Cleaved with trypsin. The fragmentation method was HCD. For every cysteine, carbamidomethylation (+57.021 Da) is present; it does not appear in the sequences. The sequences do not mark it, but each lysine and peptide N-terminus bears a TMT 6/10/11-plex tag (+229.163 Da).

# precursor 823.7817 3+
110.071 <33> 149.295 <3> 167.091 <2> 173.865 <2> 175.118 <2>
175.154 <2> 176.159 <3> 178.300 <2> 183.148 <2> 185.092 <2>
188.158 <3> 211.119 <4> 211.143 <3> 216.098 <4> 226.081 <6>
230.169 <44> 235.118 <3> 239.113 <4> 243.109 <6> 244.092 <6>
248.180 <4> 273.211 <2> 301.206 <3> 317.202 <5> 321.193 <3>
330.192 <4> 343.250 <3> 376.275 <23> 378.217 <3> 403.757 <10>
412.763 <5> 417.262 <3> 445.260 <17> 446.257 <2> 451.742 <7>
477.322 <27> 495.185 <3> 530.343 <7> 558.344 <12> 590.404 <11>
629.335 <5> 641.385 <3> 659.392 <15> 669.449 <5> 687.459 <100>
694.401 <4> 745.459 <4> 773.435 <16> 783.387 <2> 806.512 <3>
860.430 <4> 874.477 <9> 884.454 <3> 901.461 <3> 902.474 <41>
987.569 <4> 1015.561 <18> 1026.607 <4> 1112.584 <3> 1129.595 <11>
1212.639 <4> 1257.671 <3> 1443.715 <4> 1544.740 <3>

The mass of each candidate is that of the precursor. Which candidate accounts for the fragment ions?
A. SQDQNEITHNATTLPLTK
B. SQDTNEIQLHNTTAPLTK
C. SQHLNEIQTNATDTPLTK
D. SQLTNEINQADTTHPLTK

Option D, SQLTNEINQADTTHPLTK.

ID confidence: 99%
Annotation: 687.459: y4 | 230.169: tag ion | 902.474: b6 | 110.071: immonium H | 477.322: y2 | 376.275: y1 | 1015.561: b7 | 445.260: b2 | 773.435: b5 | 659.392: b4 | 558.344: b3 | 590.404: y3 | 1129.595: b8 | 403.757: y5-H2O++ | 874.477: a6 | 243.109: int NQ | 226.081: int NE-H2O | 244.092: int NE | 412.763: y5++ | 317.202: b1 | 669.449: y4-H2O | 239.113: int TH | 216.098: int TN | 211.119: int TH-CO | 1443.715: b11 | 1026.607: y7 | 987.569: a7 | 235.118: int HP | 641.385: b4-H2O | 806.512: y5-H2O | 1257.671: b9 | 417.262: a2 | 1112.584: b8-NH3 | 211.143: int PL | 183.148: int PL-CO